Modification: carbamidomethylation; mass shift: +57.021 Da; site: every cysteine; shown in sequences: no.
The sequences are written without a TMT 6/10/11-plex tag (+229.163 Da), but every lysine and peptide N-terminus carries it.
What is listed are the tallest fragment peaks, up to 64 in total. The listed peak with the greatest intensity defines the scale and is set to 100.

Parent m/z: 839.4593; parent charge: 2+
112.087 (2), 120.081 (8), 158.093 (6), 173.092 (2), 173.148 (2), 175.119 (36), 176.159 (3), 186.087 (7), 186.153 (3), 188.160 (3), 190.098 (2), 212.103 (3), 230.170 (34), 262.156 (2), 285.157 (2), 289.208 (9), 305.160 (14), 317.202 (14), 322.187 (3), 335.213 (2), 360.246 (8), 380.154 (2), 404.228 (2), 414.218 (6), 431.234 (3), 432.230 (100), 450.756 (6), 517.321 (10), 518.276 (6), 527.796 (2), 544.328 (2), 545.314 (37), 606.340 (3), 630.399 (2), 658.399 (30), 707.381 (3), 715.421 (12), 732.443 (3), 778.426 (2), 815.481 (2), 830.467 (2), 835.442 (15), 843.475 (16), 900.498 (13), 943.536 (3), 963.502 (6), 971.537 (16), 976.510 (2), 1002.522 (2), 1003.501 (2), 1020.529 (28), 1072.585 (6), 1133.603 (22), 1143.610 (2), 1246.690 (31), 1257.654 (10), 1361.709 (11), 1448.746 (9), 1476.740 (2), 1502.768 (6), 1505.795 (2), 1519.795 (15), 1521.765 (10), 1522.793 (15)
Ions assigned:
112.087  R-NH3 immonium
120.081  F immonium
158.093  y1-NH3
173.092  internal AT
175.119  y1
186.087  internal GQ
230.170  intact tag
285.157  internal ANV
289.208  a1
305.160  y2-NH3
317.202  b1
322.187  y2
414.218  b2-H2O
432.230  b2
517.321  a3
518.276  y4-NH3
545.314  b3
606.340  y5
630.399  a4
658.399  b4
707.381  y6
715.421  b5
778.426  y7
815.481  a6
835.442  y8
843.475  b6
900.498  b7
943.536  a8
963.502  y9
971.537  b8
1002.522  y10-H2O
1003.501  y10-NH3
1020.529  y10
1072.585  b9
1133.603  y11
1143.610  b10
1246.690  y12
1257.654  b11
1361.709  y13
Candidates, best first:
1. SDILGQGATANVFR (99%)
Modifications: only the fixed ones | Calculated monoisotopic mass: 1676.9049 Da | Precursor mass error: -0.5 ppm | Matched intensity: 83% | Backbone bonds with an ion: 13 of 13 | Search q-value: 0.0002 | Species: Homo sapiens | Measured neutral mass: 1676.904 Da | Order not shown by the fragments: none

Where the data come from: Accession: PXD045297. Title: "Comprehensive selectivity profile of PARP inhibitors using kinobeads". The sample material stems from Homo sapiens. Experimental condition: material: lysate mix of HEK293, K-562, HepG2 cells and placenta; method: kinobeads pull-down, TMT labelled. The proteins underwent trypsin digestion.